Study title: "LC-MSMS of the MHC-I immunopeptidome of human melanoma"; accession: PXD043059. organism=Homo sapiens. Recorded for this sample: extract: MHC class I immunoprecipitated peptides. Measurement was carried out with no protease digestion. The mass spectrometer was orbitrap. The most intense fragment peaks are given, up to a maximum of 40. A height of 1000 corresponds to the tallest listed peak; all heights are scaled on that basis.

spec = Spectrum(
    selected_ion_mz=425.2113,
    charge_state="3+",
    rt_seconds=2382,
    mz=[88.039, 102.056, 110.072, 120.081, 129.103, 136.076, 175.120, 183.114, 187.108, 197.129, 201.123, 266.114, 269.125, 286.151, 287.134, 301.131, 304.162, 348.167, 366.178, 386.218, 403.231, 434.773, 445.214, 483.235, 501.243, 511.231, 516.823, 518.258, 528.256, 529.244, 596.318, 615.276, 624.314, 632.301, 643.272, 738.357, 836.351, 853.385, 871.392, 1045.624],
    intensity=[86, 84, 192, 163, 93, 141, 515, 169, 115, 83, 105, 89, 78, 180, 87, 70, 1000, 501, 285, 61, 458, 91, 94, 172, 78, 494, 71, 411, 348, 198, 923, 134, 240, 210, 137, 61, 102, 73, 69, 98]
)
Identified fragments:
175.120 y1 +R
304.162 y2 +E
403.231 y3 +V
518.258 y4 +D
632.301 y5 +N
366.178 b3 +EVH
529.244 b4 +Y
871.392 b7 +IND
286.151 y2-H2O
287.134 y2-NH3
615.276 y5-NH3
348.167 b3-H2O
511.231 b4-H2O
624.314 b5-H2O
738.357 b6-H2O
853.385 b7-H2O
102.056 a1
201.123 a2
501.243 a4
301.131 int. HY
528.256 int. HYIN
88.039 imm(D)
110.072 imm(H)
136.076 imm(Y)
Proposed peptide: EVHYINDVER [secure, 99%]
Formula: C55H84N16O19 | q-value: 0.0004 | Taxon: Homo sapiens | Residues the ladder does not order: E1-H3